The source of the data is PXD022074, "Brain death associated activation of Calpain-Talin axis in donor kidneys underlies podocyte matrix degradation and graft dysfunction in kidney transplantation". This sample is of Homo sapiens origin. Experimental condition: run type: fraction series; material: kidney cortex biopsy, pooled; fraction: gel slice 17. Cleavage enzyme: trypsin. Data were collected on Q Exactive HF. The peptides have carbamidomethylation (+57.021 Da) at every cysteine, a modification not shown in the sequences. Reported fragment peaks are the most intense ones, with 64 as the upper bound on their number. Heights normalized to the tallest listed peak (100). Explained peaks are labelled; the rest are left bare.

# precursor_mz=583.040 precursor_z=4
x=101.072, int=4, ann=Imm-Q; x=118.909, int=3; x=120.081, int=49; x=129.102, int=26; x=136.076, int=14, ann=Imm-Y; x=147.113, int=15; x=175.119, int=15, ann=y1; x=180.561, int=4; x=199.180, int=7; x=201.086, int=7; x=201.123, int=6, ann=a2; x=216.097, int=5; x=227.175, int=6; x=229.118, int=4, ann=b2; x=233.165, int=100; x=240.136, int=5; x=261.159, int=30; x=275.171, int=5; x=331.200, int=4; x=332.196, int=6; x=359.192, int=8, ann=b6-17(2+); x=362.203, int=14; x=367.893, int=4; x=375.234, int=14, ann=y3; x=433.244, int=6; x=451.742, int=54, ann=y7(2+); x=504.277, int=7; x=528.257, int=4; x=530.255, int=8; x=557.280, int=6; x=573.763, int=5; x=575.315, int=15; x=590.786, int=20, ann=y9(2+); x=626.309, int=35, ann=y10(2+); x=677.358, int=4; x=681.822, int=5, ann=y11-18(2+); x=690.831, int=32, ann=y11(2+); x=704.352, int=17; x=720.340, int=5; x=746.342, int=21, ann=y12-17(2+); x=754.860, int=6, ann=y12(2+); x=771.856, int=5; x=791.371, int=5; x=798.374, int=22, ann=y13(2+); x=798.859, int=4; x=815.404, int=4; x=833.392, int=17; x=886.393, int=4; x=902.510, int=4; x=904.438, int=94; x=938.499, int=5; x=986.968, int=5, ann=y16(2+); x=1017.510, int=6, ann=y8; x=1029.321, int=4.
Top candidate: VEKYTISQEAYDQRQDTVR
ID confidence: 0.99
Modified residues: none; Molecular formula: C99H157N29O36; Calculated monoisotopic mass: 2328.1346 Da; Explained intensity: 34%; Protein: Tubulin-folding cofactor B (TBCB, Q99426); Protein positions: 104-122
Probably co-isolated: FIAEEAAASGAK, charge 2, m/z 582.80; its peaks: y1 147.11, b2 261.16, y3 275.17, b3 332.20, y4 362.20, y5 433.24, y6 504.28, y7 575.32, y10 904.44